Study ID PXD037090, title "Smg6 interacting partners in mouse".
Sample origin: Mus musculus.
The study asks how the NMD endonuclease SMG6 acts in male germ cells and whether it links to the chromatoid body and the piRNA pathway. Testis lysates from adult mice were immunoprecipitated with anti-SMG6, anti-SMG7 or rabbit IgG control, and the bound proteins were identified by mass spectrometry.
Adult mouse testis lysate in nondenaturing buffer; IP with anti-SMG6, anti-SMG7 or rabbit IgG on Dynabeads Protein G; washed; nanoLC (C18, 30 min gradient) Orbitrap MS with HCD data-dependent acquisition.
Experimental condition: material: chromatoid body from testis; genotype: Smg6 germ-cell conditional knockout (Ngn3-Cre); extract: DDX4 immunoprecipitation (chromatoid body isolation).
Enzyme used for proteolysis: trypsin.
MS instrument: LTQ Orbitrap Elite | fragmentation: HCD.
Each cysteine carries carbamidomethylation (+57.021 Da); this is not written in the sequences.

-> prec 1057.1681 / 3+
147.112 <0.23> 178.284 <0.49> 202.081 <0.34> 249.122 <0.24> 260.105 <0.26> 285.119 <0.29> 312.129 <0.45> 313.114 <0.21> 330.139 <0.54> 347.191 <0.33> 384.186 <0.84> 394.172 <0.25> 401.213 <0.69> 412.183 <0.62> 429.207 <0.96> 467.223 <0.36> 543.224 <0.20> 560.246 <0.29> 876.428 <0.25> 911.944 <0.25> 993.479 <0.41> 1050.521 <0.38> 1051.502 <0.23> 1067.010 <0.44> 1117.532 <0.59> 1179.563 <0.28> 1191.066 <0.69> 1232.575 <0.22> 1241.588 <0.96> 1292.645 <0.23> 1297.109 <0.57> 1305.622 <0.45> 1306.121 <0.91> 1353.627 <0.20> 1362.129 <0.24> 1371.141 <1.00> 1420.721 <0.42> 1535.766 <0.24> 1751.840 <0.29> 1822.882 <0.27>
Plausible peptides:
#1 AGSNVMQTFTFYASEDKLENRGNYVAEK [high, 99%]
Calculated monoisotopic mass: 3168.4822 Da | Mass error: +0.1 ppm | Intensity explained: 82% | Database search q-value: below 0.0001 | Neutral mass: 3168.482 Da | Residues whose order the peaks leave open: A1-N4, S14-E15, D16-K17, N20-V25, A26-E27
Annotation:
| m/z | ion |
|---|---|
| 147.11 | y1 |
| 202.08 | internal-SN |
| 249.12 | internal-TF |
| 260.11 | internal-MQ |
| 312.13 | b4-H2O |
| 313.11 | b4-NH3 |
| 330.14 | b4 |
| 347.19 | y3 |
| 401.21 | a5 |
| 412.18 | b5-NH3 |
| 429.21 | b5 |
| 543.22 | b6-NH3 |
| 560.25 | b6 |
| 876.43 | y15 2+ |
| 911.94 | y16 2+ |
| 993.48 | y17 2+ |
| 1050.52 | y9 |
| 1067.01 | y18 2+ |
| 1117.53 | y19 2+ |
| 1179.56 | y10 |
| 1191.07 | y20 2+ |
| 1232.58 | y21-H2O 2+ |
| 1241.59 | y21 2+ |
| 1292.65 | y11 |
| 1297.11 | y22-NH3 2+ |
| 1305.62 | y22 2+ |
| 1306.12 | y22 2+ M+1 |
| 1362.13 | y23-H2O 2+ |
| 1371.14 | y23 2+ |
| 1535.77 | y13 |
| 1751.84 | y15 |
| 1822.88 | y16 |